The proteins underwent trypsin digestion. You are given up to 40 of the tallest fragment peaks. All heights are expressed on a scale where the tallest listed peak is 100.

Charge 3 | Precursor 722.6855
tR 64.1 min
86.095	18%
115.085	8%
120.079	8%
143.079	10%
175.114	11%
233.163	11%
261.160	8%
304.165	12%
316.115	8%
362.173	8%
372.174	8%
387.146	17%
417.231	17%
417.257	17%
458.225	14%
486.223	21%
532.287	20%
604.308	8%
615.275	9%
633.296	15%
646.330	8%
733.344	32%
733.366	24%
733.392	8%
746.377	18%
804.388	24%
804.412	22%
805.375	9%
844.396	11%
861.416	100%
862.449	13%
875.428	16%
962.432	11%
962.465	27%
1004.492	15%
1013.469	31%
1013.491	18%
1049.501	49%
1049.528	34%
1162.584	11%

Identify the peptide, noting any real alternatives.
AAEDVFLEEISTGASNDLER
Confidence: 99%

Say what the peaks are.
86.10 -> Imm-L/I | 115.09 -> a2 | 120.08 -> Imm-F | 143.08 -> b2 | 304.17 -> y2 | 316.12 -> int AED | 362.17 -> int DVF | 387.15 -> b4 | 417.26 -> y3 | 486.22 -> b5 | 532.29 -> y4 | 615.28 -> b6-H2O | 633.30 -> b6 | 646.33 -> y5 | 733.34 -> y6 | 746.38 -> b7 | 804.39 -> y7 | 844.40 -> y8-NH3 | 861.42 -> y8 | 875.43 -> b8 | 962.47 -> y9 | 1049.50 -> y10 | 1162.58 -> y11

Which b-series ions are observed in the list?
b2, b4, b5, b6, b7 and b8.